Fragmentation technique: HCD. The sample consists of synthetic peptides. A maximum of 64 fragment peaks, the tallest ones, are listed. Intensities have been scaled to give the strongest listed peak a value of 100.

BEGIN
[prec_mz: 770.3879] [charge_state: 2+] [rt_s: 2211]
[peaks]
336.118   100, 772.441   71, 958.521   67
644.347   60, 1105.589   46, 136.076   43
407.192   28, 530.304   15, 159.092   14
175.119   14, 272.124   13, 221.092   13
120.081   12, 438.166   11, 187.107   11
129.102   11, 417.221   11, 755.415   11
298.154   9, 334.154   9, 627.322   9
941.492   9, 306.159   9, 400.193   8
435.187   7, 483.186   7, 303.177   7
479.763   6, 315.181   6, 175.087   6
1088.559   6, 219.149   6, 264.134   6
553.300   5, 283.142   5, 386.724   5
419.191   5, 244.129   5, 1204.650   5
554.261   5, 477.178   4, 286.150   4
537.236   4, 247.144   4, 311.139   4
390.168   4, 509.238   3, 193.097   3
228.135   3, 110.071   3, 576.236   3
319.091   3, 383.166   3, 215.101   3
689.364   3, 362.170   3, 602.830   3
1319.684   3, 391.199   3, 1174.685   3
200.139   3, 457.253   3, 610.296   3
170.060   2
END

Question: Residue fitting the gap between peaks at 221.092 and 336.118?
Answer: The gap equals 115.026 and corresponds to aspartate (D), which has a residue mass of 115.027.

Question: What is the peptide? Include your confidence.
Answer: YGDVFWKNLNQR
Probability correct: 99%
Other candidates: none in contention

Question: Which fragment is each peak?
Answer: {"336.118": "b3", "772.441": "y6", "958.521": "y7", "644.347": "y5", "1105.589": "y8", "136.076": "imm(Y)", "407.192": "a4", "530.304": "y4", "159.092": "imm(W)", "175.119": "y1", "272.124": "internal GDV", "221.092": "b2", "120.081": "imm(F)", "187.107": "internal DV-28", "417.221": "y3", "755.415": "y6-17", "334.154": "internal FW", "627.322": "y5-17", "941.492": "y7-17", "306.159": "internal FW-28", "400.193": "y3-17", "435.187": "b4", "303.177": "y2", "479.763": "y7^2", "315.181": "internal WK", "1088.559": "y8-17", "219.149": "internal VF-28", "553.300": "y8^2", "386.724": "y6^2", "419.191": "internal GDVF", "1204.650": "y9", "286.150": "y2-17", "247.144": "internal VF", "193.097": "a2", "228.135": "internal NL", "215.101": "internal DV", "362.170": "internal DVF", "602.830": "y9^2", "1319.684": "y10", "200.139": "internal NL-28", "610.296": "b10-18^2"}